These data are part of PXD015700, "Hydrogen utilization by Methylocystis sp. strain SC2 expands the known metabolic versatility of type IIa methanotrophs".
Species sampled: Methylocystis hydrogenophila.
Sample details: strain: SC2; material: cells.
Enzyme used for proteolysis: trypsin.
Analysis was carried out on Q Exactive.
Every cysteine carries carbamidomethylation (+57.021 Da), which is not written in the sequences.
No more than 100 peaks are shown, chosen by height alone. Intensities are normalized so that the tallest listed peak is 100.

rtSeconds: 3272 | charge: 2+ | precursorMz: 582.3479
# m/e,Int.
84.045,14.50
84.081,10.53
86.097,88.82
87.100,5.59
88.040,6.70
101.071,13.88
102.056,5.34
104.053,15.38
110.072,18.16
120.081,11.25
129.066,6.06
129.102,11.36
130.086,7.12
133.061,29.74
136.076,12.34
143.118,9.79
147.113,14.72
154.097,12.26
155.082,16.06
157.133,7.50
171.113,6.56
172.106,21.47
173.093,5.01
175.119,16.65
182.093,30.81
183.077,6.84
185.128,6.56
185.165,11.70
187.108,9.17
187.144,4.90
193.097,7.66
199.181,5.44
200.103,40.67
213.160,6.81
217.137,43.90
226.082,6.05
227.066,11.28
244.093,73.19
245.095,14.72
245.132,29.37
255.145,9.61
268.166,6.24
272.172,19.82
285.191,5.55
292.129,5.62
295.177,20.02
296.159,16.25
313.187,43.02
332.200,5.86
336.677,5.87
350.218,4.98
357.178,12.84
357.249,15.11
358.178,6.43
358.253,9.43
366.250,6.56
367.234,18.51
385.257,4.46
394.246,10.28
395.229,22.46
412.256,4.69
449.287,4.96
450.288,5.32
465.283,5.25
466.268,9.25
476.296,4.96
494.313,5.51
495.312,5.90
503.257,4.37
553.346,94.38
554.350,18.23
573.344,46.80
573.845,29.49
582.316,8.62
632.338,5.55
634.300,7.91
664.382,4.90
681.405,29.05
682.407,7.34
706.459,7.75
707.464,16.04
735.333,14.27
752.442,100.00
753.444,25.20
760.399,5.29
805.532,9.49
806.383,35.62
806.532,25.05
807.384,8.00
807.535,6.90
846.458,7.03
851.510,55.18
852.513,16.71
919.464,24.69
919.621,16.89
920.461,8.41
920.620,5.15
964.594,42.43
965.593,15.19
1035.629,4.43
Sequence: QALVAQPALPR (confidence 99%)
Chemical formula: C52H90N16O14 | Calculated monoisotopic mass: 1162.6822 Da | Precursor mass error: -0.9 ppm | Explained intensity: 57% | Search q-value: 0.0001 | Neutral mass: 1162.681 Da | Order not fixed by the main ion series: P7-A8
Fragment ions:
175.119	y1
272.172	y2
385.257	y3
553.346	y5
681.405	y6
752.442	y7
851.510	y8
964.594	y9
1035.629	y10
200.103	b2
313.187	b3
412.256	b4
255.145	y2-NH3
664.382	y6-NH3
182.093	b2-H2O
183.077	b2-NH3
295.177	b3-H2O
296.159	b3-NH3
394.246	b4-H2O
395.229	b4-NH3
465.283	b5-H2O
466.268	b5-NH3
101.071	a1
172.106	a2
285.191	a3
573.344	p-H2O(2+)
143.118	int. VA-CO
157.133	int. AL-CO
171.113	int. VA
185.128	int. AL
185.165	int. LV-CO
213.160	int. LV
84.045	imm(Q-NH3)
86.097	imm(L/I)
87.100	imm(L/I) M+1
554.350	y5 M+1
573.845	p-H2O(2+) M+1
682.407	y6 M+1
753.444	y7 M+1
852.513	y8 M+1
965.593	y9 M+1
Apparently also in the isolation window: DQIVLVHPIK (2+, m/z 581.35): y1 147.113, b2 244.093, b3 357.178, y3 357.249, y6 706.459, y7 805.532